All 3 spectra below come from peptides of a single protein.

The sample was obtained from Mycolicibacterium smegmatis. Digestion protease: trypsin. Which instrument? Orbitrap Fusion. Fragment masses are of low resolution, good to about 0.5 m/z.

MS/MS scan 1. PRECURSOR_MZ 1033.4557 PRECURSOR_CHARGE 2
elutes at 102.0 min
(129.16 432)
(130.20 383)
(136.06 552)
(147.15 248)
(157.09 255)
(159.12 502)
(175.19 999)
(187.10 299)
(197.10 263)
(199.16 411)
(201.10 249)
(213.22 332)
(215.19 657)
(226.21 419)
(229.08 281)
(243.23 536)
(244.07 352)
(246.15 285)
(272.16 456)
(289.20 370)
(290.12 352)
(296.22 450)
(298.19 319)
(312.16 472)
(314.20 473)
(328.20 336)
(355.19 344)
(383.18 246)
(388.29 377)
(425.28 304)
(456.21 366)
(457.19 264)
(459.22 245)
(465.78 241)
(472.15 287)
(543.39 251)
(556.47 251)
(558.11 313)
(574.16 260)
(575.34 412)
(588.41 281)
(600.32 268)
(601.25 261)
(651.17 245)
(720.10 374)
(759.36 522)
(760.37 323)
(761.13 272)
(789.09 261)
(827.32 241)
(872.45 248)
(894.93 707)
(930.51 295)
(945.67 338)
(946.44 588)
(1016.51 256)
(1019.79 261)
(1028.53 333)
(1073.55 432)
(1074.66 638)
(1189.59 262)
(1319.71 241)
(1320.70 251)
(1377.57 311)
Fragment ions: 175.19 -> y(1) +R; 289.20 -> y(2) +N; 388.29 -> y(3) +V; 759.36 -> y(6) +GQW; 945.67 -> y(7) +W; 1016.51 -> y(8) +A; 1073.55 -> y(9) +G; 1319.71 -> y(11) +MD; 243.23 -> b(2) +EI; 314.20 -> b(3) +A; 157.09 -> y(1)-H2O; 296.22 -> b(3)-H2O; 215.19 -> a(2); 159.12 -> immonium W; 760.37 -> y(6) isotope; 1320.70 -> y(11) isotope
Potential peptides:
  EIAMNMGMDGAWGQWVNR (0.99)

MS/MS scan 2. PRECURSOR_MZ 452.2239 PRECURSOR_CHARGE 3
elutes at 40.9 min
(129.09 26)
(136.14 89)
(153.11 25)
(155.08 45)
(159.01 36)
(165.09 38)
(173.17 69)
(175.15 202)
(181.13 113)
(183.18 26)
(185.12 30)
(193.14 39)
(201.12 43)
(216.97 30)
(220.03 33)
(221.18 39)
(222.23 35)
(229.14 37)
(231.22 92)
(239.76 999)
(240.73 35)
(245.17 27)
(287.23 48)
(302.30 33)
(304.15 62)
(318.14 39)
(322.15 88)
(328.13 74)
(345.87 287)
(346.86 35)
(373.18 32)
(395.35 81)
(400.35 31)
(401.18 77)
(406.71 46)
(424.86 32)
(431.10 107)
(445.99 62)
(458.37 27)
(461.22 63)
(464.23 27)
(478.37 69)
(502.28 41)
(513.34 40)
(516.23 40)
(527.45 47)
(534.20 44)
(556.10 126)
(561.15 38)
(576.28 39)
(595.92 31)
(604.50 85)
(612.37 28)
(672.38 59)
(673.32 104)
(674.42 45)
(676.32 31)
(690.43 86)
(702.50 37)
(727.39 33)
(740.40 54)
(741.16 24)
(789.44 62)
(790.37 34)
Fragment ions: 175.15 -> y(1) +R; 478.37 -> y(3) +FR; 239.76 -> y(3)^2; 690.43 -> y(5) +PD; 345.87 -> y(5)^2; 231.22 -> y(5)^3; 789.44 -> y(6) +V; 395.35 -> y(6)^2; 556.10 -> y(9)^2 +GYT; 604.50 -> y(10)^2 +P; 245.17 -> b(2) +M[Oxidation]P; 302.30 -> b(3) +G; 673.32 -> y(5)-NH3; 136.14 -> immonium Y; 674.42 -> y(5)-NH3 isotope; 790.37 -> y(6) isotope
Potential peptides:
  M[Oxidation]PGYTVPDFRR (0.99)

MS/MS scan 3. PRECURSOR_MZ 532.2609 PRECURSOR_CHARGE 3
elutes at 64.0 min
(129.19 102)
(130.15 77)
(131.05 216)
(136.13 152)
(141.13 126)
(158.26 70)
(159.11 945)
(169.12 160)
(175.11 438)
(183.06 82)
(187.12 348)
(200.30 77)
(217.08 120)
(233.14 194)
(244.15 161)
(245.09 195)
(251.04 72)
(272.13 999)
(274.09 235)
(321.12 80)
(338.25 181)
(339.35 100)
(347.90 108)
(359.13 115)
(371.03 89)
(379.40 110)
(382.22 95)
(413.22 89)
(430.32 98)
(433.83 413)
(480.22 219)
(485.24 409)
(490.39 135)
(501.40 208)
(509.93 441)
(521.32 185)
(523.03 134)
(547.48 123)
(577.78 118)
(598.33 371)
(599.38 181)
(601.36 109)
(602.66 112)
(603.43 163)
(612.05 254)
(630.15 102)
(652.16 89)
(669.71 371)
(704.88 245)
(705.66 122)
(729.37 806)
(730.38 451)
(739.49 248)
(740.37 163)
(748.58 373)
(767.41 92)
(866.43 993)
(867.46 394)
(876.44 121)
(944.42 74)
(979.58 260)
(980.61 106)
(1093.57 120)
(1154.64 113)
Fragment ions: 175.11 -> y(1) +R; 338.25 -> y(2) +Y; 485.24 -> y(3) +F; 598.33 -> y(4) +I; 979.58 -> y(7) +LHM; 1093.57 -> y(8) +N; 547.48 -> y(8)^2; 612.05 -> y(9)^2 +E; 669.71 -> y(10)^2 +D; 704.88 -> y(11)^2 +A; 748.58 -> y(12)^2 +S; 187.12 -> b(2) +VS; 321.12 -> y(2)-NH3; 739.49 -> y(12)-H2O^2; 169.12 -> b(2)-H2O; 159.11 -> a(2); 433.83 -> y(6)^2 or b(8)^2; 490.39 -> y(7)^2 or b(9)-H2O^2; 729.37 -> y(5) or b(7); 866.43 -> y(6) or b(8); 136.13 -> immonium Y; 599.38 -> y(4) isotope; 980.61 -> y(7) isotope
Potential peptides:
  VSADENLHMIFYR (0.99)

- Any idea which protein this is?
  Acyl-acyl-carrier protein desaturase DesA1 (des, I7FL78).

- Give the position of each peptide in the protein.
  EIAMNMGMDGAWGQWVNR (86-103), VSADENLHMIFYR (194-206), MPGYTVPDFRR (233-243).

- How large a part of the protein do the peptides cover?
  In residues: 42 of 334, or 13%.